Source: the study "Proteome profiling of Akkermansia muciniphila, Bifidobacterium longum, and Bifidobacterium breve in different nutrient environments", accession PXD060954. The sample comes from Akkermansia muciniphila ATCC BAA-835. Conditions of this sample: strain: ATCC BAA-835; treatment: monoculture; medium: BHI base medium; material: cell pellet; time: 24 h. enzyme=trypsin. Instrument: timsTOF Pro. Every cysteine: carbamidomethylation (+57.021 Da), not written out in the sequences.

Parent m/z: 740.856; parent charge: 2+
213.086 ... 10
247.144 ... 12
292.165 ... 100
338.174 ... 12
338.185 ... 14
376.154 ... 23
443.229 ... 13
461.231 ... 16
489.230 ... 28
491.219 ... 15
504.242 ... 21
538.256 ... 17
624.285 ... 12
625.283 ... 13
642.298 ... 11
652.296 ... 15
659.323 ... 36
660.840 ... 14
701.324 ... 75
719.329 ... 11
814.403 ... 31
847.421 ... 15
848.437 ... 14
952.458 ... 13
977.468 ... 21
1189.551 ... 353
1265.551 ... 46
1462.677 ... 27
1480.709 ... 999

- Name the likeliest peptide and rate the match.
  YKPDYLYAEYR
Confidence: 99%

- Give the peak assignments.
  {"y(2)": 338.185, "y(4)": 538.256, "y(5)": 701.324, "y(6)": 814.403, "y(7)": 977.468, "y(7)^2+": 489.230, "y(9)": 1189.551, "y(10)^2+": 659.323, "b(2)": 292.165, "b(4)": 504.242, "precursor": 1480.709, "int(PDYLY)": 652.296}

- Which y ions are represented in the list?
  y2, y4, y5, y6, y7, y9 and y10.